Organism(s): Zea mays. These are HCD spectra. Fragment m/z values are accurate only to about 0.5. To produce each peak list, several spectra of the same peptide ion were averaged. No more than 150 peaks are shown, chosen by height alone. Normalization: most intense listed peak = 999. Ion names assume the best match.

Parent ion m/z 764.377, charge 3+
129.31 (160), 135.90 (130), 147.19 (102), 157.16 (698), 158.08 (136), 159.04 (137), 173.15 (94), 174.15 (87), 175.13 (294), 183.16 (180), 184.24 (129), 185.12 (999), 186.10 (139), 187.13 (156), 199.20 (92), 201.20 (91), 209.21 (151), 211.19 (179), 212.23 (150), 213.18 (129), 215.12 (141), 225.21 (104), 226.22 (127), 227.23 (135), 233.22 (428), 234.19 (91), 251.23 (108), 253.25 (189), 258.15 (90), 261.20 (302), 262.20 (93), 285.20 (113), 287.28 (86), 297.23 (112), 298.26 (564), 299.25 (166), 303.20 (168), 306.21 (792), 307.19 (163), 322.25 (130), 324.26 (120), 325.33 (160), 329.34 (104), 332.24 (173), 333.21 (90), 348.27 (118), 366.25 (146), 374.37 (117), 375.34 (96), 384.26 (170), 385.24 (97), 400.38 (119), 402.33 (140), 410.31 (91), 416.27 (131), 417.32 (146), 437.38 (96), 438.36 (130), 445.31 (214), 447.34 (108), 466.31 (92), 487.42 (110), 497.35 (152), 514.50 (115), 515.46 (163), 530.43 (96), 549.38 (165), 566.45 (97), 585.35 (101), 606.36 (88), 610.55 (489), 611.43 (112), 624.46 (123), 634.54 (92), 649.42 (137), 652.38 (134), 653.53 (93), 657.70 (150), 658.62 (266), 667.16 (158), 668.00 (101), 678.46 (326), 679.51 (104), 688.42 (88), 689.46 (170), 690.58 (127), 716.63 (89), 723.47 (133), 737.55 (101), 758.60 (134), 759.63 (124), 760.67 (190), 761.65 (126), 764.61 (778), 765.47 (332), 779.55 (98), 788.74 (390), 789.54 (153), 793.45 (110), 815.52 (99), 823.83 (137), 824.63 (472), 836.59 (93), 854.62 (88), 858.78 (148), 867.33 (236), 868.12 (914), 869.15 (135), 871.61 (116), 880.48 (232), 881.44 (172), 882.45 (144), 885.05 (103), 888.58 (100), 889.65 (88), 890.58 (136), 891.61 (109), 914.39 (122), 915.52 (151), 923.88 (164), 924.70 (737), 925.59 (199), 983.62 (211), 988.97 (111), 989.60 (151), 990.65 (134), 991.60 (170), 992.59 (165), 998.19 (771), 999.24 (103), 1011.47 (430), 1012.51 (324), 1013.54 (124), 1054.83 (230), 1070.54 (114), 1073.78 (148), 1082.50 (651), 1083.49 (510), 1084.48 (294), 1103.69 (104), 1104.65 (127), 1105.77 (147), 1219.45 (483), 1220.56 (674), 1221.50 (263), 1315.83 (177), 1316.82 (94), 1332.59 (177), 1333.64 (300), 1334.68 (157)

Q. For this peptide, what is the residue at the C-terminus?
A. Arginine (R).

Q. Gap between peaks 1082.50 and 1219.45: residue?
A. Gap 136.95: histidine (H), residue mass 137.06.

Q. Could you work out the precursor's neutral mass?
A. M = (m/z − 1.00728) × 3 = 2290.109 Da.

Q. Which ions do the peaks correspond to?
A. 175.13 y1 | 306.21 y2 | 549.38 y4 | 678.46 y5 | 793.45 y6 | 880.48 y7 | 1011.47 y8 | 1082.50 y9 | 1219.45 y10 | 610.55 y10^2+ | 1332.59 y11 | 788.74 y14^2+ | 185.12 b2 | 298.26 b3 | 445.31 b4 | 157.16 a2 or y1-H2O | 679.51 y5 isotope | 1012.51 y8 isotope | 1083.49 y9 isotope

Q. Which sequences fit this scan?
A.
  ALLFLSAGSVIHAMSDEQDMR (firm, 99%)

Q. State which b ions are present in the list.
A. b2, b3 and b4.

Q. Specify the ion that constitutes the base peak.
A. The ion at m/z 185.12 is b2, corresponding to the first 2 residues (AL), charge 1+.